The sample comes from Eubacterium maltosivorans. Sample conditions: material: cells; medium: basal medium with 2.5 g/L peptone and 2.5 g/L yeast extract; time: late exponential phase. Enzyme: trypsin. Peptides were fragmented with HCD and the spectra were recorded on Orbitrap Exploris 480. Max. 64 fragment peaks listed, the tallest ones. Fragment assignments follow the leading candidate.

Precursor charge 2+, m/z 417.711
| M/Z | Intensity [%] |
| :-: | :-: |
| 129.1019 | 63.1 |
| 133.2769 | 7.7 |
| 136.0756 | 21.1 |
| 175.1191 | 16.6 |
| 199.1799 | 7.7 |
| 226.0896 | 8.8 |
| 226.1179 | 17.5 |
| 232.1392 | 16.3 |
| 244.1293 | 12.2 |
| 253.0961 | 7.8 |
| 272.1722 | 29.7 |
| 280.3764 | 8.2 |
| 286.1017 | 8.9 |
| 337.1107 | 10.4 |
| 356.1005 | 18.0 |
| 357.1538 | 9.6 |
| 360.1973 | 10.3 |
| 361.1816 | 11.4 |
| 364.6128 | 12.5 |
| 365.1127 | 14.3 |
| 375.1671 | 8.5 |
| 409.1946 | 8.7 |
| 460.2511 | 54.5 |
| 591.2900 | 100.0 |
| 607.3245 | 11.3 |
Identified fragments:
ion	m/z
y1	175.1191
b2-H2O	226.1179
y2	232.1392
b2	244.1293
b3-H2O	357.1538
y6++	360.1973
y3	361.1816
b3	375.1671
p-NH3++	409.1946
y4	460.2511
y5	591.2900
Best hit: DKMVEGR, 0.99
Molecular formula: C33H59N11O12S
Bond coverage: 6 of 6
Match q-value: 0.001
From protein: Elongation factor Ts (tsf, A0A2A5TA19)
Residues: 139-145
Precursor neutral mass: 833.407 Da
Termini: one end was not made by the enzyme
Order taken from the database: none